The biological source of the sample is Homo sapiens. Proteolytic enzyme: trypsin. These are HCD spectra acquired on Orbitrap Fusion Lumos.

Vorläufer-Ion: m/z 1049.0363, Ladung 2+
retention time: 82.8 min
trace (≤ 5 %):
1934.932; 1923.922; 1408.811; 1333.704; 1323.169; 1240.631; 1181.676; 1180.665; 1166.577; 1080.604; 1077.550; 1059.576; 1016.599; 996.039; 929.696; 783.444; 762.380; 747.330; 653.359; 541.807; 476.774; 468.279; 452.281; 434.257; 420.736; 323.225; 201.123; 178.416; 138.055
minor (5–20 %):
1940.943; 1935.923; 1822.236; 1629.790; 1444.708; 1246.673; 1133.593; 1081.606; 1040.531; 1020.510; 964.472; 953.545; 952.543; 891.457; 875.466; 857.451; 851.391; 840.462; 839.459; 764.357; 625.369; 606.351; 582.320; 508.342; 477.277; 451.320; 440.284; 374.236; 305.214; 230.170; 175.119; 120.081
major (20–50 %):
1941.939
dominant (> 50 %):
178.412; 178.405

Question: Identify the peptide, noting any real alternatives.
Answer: [TMTpro]-YGQGFYLISPSEFER
Estimated probability: 99%
Alternative assignments: -

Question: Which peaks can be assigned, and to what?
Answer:
immonium F	120.081
y1	175.119
intact tag	305.214
a1	440.284
b1	468.279
a3	625.369
b3	653.359
y6-NH3	747.330
y6	764.357
y7	851.391
b5	857.451
y8	964.472
b6	1020.510
prec-NH3++	1040.531
y9	1077.550
b7	1133.593
y10	1240.631
b8	1246.673
b9	1333.704
y12	1444.708
y14	1629.790

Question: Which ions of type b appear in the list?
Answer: b1, b3, b5, b6, b7, b8 and b9.

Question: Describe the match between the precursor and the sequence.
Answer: The calculated m/z equals 1049.0342; accordingly, the error equals +2.0 ppm.

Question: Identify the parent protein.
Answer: LLGL scribble cell polarity complex component 2 (LLGL2, Q6P1M3), residues 906 to 920.